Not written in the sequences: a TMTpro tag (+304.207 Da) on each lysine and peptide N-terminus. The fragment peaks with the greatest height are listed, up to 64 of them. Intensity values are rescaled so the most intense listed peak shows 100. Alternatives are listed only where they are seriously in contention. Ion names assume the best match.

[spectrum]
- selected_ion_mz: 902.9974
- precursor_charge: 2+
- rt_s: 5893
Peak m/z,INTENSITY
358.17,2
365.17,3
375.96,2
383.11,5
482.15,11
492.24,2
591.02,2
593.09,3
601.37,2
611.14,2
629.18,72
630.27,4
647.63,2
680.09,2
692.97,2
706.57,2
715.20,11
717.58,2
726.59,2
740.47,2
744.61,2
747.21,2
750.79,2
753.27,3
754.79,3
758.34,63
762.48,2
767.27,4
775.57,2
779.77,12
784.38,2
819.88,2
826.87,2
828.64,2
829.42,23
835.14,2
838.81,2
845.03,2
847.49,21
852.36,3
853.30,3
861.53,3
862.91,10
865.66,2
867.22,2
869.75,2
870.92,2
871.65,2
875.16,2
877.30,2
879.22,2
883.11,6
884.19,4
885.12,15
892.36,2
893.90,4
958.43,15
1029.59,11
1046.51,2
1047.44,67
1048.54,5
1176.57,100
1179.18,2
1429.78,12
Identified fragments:
- y3-H2O, 358.17
- y6, 629.18
- y7, 758.34
- b5-H2O, 829.42
- b5, 847.49
- y9, 958.43
- b7-H2O, 1029.59
- b7, 1047.44
- b7 M+1, 1048.54
- b8, 1176.57
- b11, 1429.78
Best match: QITSISIEPGVEVE (probable)
Monoisotopic mass: 1803.9791 Da
Error: +0.7 ppm
Share of listed intensity explained: 69%
Protein match: Small ribosomal subunit protein uS10 (RPS20, P60866)
Location: 100-113
Organism: Homo sapiens
Termini: one end was not made by the enzyme
Order not fixed by the main ion series: Q1-I5, S6-I7, P9-V11, E12-E14

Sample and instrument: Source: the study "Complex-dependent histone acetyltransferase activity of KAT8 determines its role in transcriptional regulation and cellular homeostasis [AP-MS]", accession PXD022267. This sample is of Homo sapiens origin. Anti-FLAG M2 immunoprecipitation from THP-1 lysates, on-bead LysC/trypsin digestion, TMTpro 16-plex labelling, high-pH reversed-phase fractionation into superfractions; nanoAcquity UPLC, 50 cm EasySpray column, Orbitrap Fusion Lumos SPS-MS3. The sample was digested using trypsin. Setup: Orbitrap Fusion Lumos, CID. Fragment m/z values are accurate only to about 0.5.